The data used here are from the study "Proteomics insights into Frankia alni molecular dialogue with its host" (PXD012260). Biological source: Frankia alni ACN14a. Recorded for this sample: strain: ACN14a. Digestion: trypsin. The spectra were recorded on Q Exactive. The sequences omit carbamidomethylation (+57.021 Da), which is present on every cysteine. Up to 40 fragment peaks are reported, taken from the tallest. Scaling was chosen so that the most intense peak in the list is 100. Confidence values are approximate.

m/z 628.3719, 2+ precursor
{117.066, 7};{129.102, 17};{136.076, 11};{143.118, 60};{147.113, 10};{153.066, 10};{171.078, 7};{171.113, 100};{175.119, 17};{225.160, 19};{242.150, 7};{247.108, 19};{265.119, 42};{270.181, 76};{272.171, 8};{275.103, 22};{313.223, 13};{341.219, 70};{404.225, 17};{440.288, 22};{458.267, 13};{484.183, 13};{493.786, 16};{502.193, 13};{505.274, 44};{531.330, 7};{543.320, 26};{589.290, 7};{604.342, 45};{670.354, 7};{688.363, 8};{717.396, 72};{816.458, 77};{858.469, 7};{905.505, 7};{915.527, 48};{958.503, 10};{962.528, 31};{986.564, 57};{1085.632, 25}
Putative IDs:
  AVVAVVGERLDK	0.99
Modifications: none; Chemical formula: C55H98N16O17; Monoisotopic mass: 1254.7296 Da; Precursor error: -0.3 ppm; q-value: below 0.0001; Source protein: R3H domain-containing protein (FRAAL6880, Q0RAN8); Position in protein: 70-81; Measured neutral mass: 1254.729 Da; Residues whose order the peaks leave open: A1-V2, G7-E8, R9-D11
Fragment annotation:
{117.066, 7} unknown;{129.102, 17} y1-H2O;{136.076, 11} unknown;{143.118, 60} a2;{147.113, 10} y1;{153.066, 10} unknown;{171.078, 7} unknown;{171.113, 100} b2;{175.119, 17} unknown;{225.160, 19} unknown;{242.150, 7} unknown;{247.108, 19} unknown;{265.119, 42} unknown;{270.181, 76} b3;{272.171, 8} unknown;{275.103, 22} unknown;{313.223, 13} a4;{341.219, 70} b4;{404.225, 17} unknown;{440.288, 22} b5;{458.267, 13} y8(2+);{484.183, 13} unknown;{493.786, 16} y9(2+);{502.193, 13} unknown;{505.274, 44} unknown;{531.330, 7} y4;{543.320, 26} y10(2+);{589.290, 7} unknown;{604.342, 45} unknown;{670.354, 7} unknown;{688.363, 8} unknown;{717.396, 72} y6;{816.458, 77} y7;{858.469, 7} unknown;{905.505, 7} unknown;{915.527, 48} y8;{958.503, 10} unknown;{962.528, 31} unknown;{986.564, 57} y9;{1085.632, 25} y10